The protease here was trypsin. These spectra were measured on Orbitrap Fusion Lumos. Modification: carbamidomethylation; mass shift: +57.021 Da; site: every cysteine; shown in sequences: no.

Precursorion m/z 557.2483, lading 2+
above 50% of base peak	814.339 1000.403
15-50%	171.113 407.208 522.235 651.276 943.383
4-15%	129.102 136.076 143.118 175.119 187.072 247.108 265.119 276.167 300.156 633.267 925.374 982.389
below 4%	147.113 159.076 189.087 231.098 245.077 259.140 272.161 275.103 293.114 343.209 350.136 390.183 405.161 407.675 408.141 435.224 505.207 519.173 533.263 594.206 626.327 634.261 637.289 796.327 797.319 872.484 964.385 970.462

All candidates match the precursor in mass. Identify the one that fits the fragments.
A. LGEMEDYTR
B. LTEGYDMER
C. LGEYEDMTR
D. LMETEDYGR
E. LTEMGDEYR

C. b and y ions that find a matching peak: 8 for A, 2 for B, 11 for C, 2 for D and 2 for E.

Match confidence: 0.99
Fragment matches:
* 136.076 = imm(Y)
* 143.118 = a2
* 159.076 = internal-GE-CO
* 171.113 = b2
* 175.119 = y1
* 187.072 = internal-GE
* 245.077 = internal-ED
* 259.140 = y2-NH3
* 265.119 = internal-EY-CO
* 272.161 = a3
* 275.103 = internal-EY-H2O
* 276.167 = y2
* 293.114 = internal-EY
* 300.156 = b3
* 350.136 = internal-GEY
* 390.183 = y3-NH3
* 407.208 = y3
* 407.675 = y6++
* 408.141 = internal-YED
* 505.207 = y4-NH3
* 522.235 = y4
* 633.267 = y5-H2O
* 651.276 = y5
* 796.327 = y6-H2O
* 797.319 = y6-NH3
* 814.339 = y6
* 925.374 = y7-H2O
* 943.383 = y7
* 982.389 = y8-H2O
* 1000.403 = y8